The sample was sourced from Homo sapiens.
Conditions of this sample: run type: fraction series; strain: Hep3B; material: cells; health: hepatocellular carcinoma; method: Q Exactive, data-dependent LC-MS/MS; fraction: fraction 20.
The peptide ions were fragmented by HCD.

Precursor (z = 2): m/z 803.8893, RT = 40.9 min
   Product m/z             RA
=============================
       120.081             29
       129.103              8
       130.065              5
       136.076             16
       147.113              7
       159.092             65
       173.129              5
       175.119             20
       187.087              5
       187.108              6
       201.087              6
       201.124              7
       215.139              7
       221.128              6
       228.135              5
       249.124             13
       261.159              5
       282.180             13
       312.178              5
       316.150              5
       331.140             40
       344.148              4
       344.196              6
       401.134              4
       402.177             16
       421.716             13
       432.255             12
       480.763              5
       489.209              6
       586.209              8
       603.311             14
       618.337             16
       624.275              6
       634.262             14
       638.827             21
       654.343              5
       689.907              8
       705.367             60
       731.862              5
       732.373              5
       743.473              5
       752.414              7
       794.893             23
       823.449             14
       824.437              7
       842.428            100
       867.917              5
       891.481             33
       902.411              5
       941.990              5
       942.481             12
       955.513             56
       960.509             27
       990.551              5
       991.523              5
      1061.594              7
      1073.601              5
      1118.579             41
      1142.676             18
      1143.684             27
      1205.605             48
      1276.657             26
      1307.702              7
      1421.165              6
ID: SGWASYLHSWSGLR, firm
Modified residues: none
Chemical formula: C74H103N21O20
Explained intensity: 62%
Protein's organism: Homo sapiens
Stretches of unproven order: S1-G2, S11-L13
Peak labels: y1 175.12 | y4 432.26 | y5 618.34 | y6 705.37 | y7 842.43 | y7++ 421.72 | y8 955.51 | y9 1118.58 | y10 1205.61 | y10++ 603.31 | y11 1276.66 | y11++ 638.83 | y12++ 731.86 | b3 331.14 | b4 402.18 | b5 489.21 | b8 902.41 | b6-H2O 634.26 | precursor-H2O++ 794.89 | Y immonium 136.08 | W immonium 159.09